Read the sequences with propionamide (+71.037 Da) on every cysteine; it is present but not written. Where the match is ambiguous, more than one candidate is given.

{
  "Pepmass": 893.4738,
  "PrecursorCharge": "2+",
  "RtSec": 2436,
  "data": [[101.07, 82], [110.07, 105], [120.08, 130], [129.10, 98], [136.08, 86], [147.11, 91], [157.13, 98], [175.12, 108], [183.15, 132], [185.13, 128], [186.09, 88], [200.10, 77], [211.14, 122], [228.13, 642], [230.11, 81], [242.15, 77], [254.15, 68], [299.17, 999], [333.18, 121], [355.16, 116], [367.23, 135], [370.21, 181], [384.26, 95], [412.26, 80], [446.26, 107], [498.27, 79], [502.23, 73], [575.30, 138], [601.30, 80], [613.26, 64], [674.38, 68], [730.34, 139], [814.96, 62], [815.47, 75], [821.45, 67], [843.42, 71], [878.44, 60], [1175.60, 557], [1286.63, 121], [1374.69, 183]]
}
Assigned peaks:
* 147.11 = y1
* 333.18 = y3
* 446.26 = y4
* 575.30 = y5
* 674.38 = y6
* 821.45 = y7
* 1175.60 = y10
* 1374.69 = y12
* 228.13 = b2
* 299.17 = b3
* 412.26 = b4
* 129.10 = y1-H2O
* 1286.63 = y11-NH3
* 384.26 = a4
* 157.13 = int(AI-CO)
* 185.13 = int(AI)
* 186.09 = int(NA)
* 200.10 = int(AQ)
* 355.16 = int(QPE)
* 370.21 = int(NAIA)
* 502.23 = int(PEQF)
* 601.30 = int(PEQFV)
* 730.34 = int(PEQFVE)
* 101.07 = Imm-Q
* 120.08 = Imm-F
ID: LNAIAQPEQFVEIGEK, probability 99%
Modifications: none
Precursor error: +1.2 ppm
Measured neutral mass: 1784.933 Da

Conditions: Enzyme used for proteolysis: trypsin. Spectrometer: Q Exactive.